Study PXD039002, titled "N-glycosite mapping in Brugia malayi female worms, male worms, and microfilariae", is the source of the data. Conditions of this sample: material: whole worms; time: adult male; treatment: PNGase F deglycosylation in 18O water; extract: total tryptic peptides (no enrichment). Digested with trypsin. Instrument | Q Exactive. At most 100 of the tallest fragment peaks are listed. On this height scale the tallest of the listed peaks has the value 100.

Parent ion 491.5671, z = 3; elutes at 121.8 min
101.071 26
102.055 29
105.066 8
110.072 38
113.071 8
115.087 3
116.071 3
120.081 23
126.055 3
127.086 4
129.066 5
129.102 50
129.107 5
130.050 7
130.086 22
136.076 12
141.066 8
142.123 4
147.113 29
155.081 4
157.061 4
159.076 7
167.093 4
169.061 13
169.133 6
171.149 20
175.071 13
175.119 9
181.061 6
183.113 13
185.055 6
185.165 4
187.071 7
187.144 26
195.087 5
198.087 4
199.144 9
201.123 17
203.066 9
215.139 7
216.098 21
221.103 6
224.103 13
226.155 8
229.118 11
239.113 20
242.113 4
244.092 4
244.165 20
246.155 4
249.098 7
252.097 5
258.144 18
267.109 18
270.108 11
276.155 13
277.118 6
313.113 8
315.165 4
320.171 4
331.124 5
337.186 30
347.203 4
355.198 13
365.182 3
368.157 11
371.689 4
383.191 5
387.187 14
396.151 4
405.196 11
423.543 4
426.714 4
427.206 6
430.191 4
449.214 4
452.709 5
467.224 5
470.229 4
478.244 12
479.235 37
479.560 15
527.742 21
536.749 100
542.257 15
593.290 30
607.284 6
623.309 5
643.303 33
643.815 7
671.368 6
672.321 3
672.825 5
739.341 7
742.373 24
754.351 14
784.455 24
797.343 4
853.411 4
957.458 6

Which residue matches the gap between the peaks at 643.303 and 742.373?
Spacing 99.070 -> valine (V), residue mass 99.068.

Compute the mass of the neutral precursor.
1471.679 Da, found by subtracting 1.00728 from the m/z and multiplying the difference by 3.

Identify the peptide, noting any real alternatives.
EGTLDSQVTHEEK
Confidence: 99%

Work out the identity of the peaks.
147.113 y1, 276.155 y2, 405.196 y3, 542.257 y4, 643.303 y5, 742.373 y6, 371.689 y6^2, 957.458 y8, 479.235 y8^2, 536.749 y9^2, 593.290 y10^2, 643.815 y11^2, 672.321 y12^2, 187.071 b2, 129.102 y1-H2O, 130.086 y1-NH3, 258.144 y2-H2O, 387.187 y3-H2O, 853.411 y7-NH3, 426.714 y7-H2O^2, 427.206 y7-NH3^2, 470.229 y8-H2O^2, 527.742 y9-H2O^2, 169.061 b2-H2O, 270.108 b3-H2O, 383.191 b4-H2O, 102.055 a1, 159.076 a2, 175.071 int. DS-CO, 183.113 int. VT-H2O, 185.055 int. DS-H2O, 187.144 int. TL-CO, 198.087 int. SQ-H2O, 201.123 int. VT, 203.066 int. DS, 215.139 int. TL, 216.098 int. SQ, 221.103 int. TH-H2O, 229.118 int. LD, 239.113 int. TH, 249.098 int. HE-H2O, 267.109 int. HE, 313.113 int. DSQ-H2O, 315.165 int. SQV, 331.124 int. DSQ, 368.157 int. THE, 396.151 int. HEE, 430.191 int. DSQV, 467.224 int. VTHE, 101.071 imm. Q, 110.072 imm. H, 672.825 y12^2 isotope